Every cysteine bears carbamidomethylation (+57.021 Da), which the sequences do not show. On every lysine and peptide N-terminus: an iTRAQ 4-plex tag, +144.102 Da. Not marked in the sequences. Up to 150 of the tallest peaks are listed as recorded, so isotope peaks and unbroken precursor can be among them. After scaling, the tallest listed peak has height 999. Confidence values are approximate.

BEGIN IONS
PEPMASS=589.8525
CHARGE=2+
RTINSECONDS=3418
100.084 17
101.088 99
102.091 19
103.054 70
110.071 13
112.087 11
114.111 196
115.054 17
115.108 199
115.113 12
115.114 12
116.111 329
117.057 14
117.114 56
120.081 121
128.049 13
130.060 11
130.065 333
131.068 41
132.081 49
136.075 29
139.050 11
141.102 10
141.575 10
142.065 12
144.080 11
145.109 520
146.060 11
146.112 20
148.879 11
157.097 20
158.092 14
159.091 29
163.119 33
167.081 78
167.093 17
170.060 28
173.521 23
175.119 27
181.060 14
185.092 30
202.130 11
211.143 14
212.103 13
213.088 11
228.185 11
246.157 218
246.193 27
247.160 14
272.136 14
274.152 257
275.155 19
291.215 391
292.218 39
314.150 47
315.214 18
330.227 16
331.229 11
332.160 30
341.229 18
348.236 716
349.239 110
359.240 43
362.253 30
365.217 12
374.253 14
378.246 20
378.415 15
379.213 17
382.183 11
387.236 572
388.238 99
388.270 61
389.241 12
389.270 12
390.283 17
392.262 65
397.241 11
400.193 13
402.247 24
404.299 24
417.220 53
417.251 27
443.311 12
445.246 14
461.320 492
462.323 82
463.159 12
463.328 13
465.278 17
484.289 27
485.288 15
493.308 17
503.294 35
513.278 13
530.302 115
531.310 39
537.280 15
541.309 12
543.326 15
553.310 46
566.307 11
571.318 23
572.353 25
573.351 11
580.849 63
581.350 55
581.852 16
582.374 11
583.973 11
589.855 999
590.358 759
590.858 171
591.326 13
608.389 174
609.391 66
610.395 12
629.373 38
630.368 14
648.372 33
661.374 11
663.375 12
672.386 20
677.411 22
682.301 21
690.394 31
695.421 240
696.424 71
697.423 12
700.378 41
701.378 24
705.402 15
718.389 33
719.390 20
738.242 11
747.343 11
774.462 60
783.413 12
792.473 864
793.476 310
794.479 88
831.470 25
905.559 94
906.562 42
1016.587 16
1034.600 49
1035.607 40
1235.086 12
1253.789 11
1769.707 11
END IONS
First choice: ELPSFLGK - 99%
Molecular formula: C50[13C]6H91N11[15N]2O14; Mass error: -3.9 ppm; Matched intensity: 80%; Cleavages seen: 7 of 7; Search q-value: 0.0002; Order not fixed by the main ion series: none
Fragment assignments: [(589.855, "precursor++"), (792.473, "y6+"), (590.358, "precursor++ M+1"), (348.236, "y2+"), (387.236, "b2+"), (145.109, "cleaved tag"), (461.320, "y3+"), (291.215, "y1+"), (116.111, "reporter ion"), (793.476, "y6+ M+1"), (274.152, "b1+"), (695.421, "y5+"), (246.157, "a1+"), (115.108, "reporter ion"), (114.111, "reporter ion"), (608.389, "y4+"), (590.858, "precursor++ M+2"), (120.081, "F immonium"), (349.239, "y2+ M+1"), (388.238, "b2+ M+1"), (905.559, "y7+"), (794.479, "y6+ M+2"), (462.323, "y3+ M+1"), (167.081, "int PS-H2O"), (696.424, "y5+ M+1"), (609.391, "y4+ M+1"), (580.849, "precursor-H2O++"), (774.462, "y6-H2O+"), (117.114, "reporter ion"), (581.350, "precursor-H2O++ M+1"), (314.150, "int PSF-H2O"), (553.310, "b4-H2O+"), (359.240, "a2+"), (906.562, "y7+ M+1"), (700.378, "b5-H2O+"), (292.218, "y1+ M+1"), (718.389, "b5+"), (690.394, "a5+"), (185.092, "int PS"), (332.160, "int PSF"), (484.289, "b3+"), (831.470, "b6+"), (701.378, "b5-H2O+ M+1"), (571.318, "b4+"), (677.411, "y5-H2O+"), (157.097, "int PS-CO"), (719.390, "b5+ M+1"), (146.112, "cleaved tag M+1"), (275.155, "b1+ M+1"), (581.852, "precursor-H2O++ M+2"), (330.227, "y2-H2O+"), (543.326, "a4+"), (485.288, "b3+ M+1"), (445.246, "int LPSF"), (247.160, "a1+ M+1"), (211.143, "int LP"), (463.328, "y3+ M+2"), (697.423, "y5+ M+2"), (115.113, "reporter ion"), (389.241, "b2+ M+2"), (115.114, "reporter ion"), (443.311, "y3-H2O+"), (610.395, "y4+ M+2")]

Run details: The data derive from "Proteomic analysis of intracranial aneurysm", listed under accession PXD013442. The sample originates from Homo sapiens. Recorded for this sample: material: brain vessel tissue; groups in itraq mix: control and three intracranial aneurysm subgroups (pooled). The digesting enzyme was trypsin. Spectra were acquired by HCD fragmentation; the instrument was LTQ Orbitrap.